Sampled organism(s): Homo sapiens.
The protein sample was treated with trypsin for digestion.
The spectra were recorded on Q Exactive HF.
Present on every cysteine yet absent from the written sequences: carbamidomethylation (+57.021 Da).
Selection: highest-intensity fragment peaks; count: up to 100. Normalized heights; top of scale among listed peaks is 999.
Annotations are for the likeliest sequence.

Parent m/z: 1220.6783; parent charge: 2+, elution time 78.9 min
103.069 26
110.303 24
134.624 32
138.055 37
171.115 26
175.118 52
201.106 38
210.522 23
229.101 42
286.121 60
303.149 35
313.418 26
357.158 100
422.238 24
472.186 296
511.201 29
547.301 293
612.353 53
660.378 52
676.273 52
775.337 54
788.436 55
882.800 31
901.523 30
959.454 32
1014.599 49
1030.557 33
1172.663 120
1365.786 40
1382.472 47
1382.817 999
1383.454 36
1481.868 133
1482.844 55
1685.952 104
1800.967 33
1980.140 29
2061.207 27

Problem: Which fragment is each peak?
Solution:
- y1 +R, 175.12
- y4 +PQF, 547.30
- y5 +L, 660.38
- y6 +Q, 788.44
- y7 +L, 901.52
- y8 +L, 1014.60
- y10 +GT, 1172.66
- y12 +PL, 1382.82
- y13 +V, 1481.87
- y15 +GF, 1685.95
- y16 +D, 1800.97
- y19^2+ +MGA, 1030.56
- b2 +LG, 171.12
- b10, 959.45
- y12-NH3, 1365.79
- internal PM-CO, 201.11
- internal PM, 229.10
- internal PMG, 286.12
- internal PMGA, 357.16
- internal PMGAD, 472.19

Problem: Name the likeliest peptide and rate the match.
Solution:
1) LGLPMGADGFVPLGTLLQLPQFR [very high]

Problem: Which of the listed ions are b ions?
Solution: b2 and b10.

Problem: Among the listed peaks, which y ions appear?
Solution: y1, y4, y5, y6, y7, y8, y10, y12, y13, y15, y16 and y19.

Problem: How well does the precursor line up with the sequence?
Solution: Theory gives m/z 1220.6747; the error is then +3.0 ppm.

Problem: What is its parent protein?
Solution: tRNA 2'-phosphotransferase 1 (TRPT1, Q86TN4), residues 46 to 68.